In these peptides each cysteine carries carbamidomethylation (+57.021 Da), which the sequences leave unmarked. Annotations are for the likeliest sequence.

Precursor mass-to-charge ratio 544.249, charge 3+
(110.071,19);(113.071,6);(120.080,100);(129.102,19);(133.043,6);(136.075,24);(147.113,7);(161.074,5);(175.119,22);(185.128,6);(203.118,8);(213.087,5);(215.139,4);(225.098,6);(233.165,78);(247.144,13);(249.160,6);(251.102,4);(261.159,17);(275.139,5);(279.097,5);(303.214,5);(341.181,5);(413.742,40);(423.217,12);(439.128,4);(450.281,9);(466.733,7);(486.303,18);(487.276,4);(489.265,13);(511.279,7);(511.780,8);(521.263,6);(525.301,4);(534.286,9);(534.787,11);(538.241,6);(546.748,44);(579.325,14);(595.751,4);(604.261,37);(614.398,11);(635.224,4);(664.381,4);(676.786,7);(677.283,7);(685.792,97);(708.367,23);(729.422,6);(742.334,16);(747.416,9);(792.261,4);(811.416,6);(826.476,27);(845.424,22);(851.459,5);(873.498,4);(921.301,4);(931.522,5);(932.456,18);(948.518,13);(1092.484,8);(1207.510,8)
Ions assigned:
m/z 120.080: immonium F
m/z 685.792: y10²⁺
m/z 233.165: a2
m/z 546.748: y8²⁺
m/z 604.261: y9²⁺
m/z 136.075: immonium Y
m/z 708.367: y5
m/z 175.119: y1
m/z 845.424: y6
m/z 110.071: immonium H
m/z 932.456: y7
m/z 261.159: b2
m/z 742.334: y11²⁺
m/z 579.325: y4
m/z 423.217: y6²⁺
m/z 450.281: y3
m/z 1092.484: y8
m/z 1207.510: y9
m/z 677.283: y10-NH3²⁺
m/z 676.786: y10-H2O²⁺
m/z 466.733: y7²⁺
m/z 225.098: internal-SH
m/z 133.043: immonium C(cam)
m/z 538.241: prec-H2O³⁺
m/z 303.214: y2
m/z 279.097: internal-YD
m/z 439.128: internal-YDC
m/z 595.751: y9-NH3²⁺
m/z 251.102: internal-YD-CO
Proposed sequence: FLYDCSHEEFKR (confidence 0.99)
Molecular formula: C73H103N19O22S; Matched intensity: 67%; Bond coverage: 11 of 11

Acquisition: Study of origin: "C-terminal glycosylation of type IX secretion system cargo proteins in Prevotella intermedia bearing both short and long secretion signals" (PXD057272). Organism: Prevotella intermedia ATCC 25611 = DSM 20706. Recorded for this sample: strain: ATCC 25611; medium: brain-heart infusion and tryptic soy broth with hemin, vitamin K and cysteine; time: 24 h growth. Protease: trypsin. Run on Orbitrap Fusion Lumos.